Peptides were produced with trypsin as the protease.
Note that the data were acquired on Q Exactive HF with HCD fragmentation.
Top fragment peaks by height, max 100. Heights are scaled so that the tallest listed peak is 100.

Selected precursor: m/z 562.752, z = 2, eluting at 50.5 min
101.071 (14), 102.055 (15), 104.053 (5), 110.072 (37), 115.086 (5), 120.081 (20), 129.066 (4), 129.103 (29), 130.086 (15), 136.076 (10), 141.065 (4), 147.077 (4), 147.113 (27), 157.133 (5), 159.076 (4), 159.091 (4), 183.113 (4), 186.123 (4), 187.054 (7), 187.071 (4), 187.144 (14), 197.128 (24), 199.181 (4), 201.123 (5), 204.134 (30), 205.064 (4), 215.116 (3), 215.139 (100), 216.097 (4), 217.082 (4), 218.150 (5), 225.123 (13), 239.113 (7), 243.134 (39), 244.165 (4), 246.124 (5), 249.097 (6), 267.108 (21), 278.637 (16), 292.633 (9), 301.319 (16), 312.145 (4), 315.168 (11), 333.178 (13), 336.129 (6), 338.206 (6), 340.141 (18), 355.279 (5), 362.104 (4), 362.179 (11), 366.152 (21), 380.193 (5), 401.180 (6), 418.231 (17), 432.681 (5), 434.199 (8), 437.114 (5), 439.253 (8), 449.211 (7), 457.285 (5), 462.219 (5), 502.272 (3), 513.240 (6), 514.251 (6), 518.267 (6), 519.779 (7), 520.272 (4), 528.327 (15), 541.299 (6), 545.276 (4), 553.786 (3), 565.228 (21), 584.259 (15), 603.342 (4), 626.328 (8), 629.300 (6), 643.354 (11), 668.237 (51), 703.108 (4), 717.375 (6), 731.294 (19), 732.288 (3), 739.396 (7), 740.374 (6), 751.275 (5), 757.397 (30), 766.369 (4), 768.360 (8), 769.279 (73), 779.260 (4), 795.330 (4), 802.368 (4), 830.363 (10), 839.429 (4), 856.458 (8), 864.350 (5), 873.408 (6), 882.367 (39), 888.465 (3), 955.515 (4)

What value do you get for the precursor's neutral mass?
First m/z − 1.00728, then × 2: 1123.489 Da.

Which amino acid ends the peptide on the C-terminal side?
K, that is, lysine.

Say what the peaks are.
y1 +K 147.113; y2 +G 204.134; y3 +E 333.178; y4 +E 462.219; y5 +C 565.228; y6 +C 668.237; y7 +T 769.279; y8 +L 882.367; b2 +EL 243.134; y1-H2O 129.103; y1-NH3 130.086; y2-H2O 186.123; y3-H2O 315.168; y7-H2O 751.275; y8-H2O 864.350; y8-H2O^2 432.681; b2-H2O 225.123; b3-H2O 338.206; b4-H2O 439.253; a1 102.055; a2 215.139; int EG-CO 159.076; int TC-H2O 187.054; int EG 187.071; int TC 205.064; int CEE 362.104; int TCCE 437.114

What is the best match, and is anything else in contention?
ELLTCCEEGK
Estimated confidence: near certain
Alternative assignments: none in contention

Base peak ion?
m/z 215.139 corresponds to a2, i.e. the first 2 residues (EL), charge 1+, minus CO.

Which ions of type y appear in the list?
y1, y2, y3, y4, y5, y6, y7 and y8.

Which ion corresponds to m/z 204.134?
m/z 204.134 is assigned as y2, that is, the last 2 residues (GK), charge 1+.

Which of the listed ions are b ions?
b2.